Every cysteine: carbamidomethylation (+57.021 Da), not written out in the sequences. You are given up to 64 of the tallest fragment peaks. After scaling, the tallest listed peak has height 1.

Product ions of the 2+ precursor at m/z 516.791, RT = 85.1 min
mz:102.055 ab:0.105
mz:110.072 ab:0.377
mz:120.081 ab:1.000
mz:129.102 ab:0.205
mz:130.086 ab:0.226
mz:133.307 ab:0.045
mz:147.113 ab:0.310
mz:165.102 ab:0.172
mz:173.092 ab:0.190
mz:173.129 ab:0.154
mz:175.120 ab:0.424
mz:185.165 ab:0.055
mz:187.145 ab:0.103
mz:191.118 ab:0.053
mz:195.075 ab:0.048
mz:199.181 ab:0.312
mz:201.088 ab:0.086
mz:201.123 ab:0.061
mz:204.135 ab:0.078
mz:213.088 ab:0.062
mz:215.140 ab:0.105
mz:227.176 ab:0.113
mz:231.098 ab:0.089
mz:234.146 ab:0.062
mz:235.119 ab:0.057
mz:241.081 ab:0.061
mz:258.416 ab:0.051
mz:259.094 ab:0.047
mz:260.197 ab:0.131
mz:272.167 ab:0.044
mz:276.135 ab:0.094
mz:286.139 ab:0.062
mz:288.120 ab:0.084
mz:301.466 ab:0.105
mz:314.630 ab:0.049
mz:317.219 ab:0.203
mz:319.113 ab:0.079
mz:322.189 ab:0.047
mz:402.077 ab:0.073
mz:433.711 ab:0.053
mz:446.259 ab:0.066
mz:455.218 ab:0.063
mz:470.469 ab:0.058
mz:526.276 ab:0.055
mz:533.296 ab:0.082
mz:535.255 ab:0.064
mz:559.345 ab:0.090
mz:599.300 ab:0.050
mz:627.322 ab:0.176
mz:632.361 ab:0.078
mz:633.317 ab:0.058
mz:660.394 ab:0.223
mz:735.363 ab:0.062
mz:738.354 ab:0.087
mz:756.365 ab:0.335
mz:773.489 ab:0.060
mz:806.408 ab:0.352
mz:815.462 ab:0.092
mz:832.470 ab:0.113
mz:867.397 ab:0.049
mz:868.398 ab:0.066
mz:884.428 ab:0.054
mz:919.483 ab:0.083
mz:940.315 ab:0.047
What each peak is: 147.11: y1 +K, 260.20: y2 +L, 535.26: y4 +CD, 806.41: y7 +ASL, 919.48: y8 +I, 227.18: b2 +II, 129.10: y1-H2O, 130.09: y1-NH3, 199.18: a2
Possible sequences:
  IIASLCDLK (confidence 0.98)
Mods: only the fixed ones
Molecular formula: C45H81N11O14S
Bond coverage: 5 of 8
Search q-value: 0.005
Precursor neutral mass: 1031.567 Da
Order taken from the database: A3-L5, C6-D7

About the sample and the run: In terms of species, the sample is from Sus scrofa domesticus. Digestion: trypsin. Instrument: Q Exactive HF (fragmentation by HCD).